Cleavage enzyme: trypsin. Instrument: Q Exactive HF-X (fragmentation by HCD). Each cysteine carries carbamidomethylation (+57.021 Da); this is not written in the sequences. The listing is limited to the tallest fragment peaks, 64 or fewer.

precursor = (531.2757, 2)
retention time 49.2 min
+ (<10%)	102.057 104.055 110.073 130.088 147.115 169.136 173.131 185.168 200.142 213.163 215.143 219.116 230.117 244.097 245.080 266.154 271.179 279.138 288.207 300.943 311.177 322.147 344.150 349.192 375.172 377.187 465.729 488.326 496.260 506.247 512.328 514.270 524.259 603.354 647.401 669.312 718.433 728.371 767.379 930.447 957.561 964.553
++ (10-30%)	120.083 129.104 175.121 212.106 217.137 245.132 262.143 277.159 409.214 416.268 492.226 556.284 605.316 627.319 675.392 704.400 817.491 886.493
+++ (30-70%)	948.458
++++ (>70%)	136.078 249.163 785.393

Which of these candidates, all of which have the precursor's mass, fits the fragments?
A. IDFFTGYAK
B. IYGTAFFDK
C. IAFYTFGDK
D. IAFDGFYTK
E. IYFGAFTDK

Choice B (IYGTAFFDK).

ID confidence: confident
Assignments: immonium F (120.08); y1-H2O (129.10); y1-NH3 (130.09); immonium Y (136.08); y1 (147.12); int GTA-H2O (212.11); int AF (219.12); int GTA (230.12); a2 (249.16); y2 (262.14); b2 (277.16); int YGT (322.15); int GTAF (377.19); y3 (409.21); y8-H2O^2+ (465.73); y4 (556.28); y5 (627.32); y6 (728.37); y7-H2O (767.38); y7 (785.39); y8-H2O (930.45); y8 (948.46)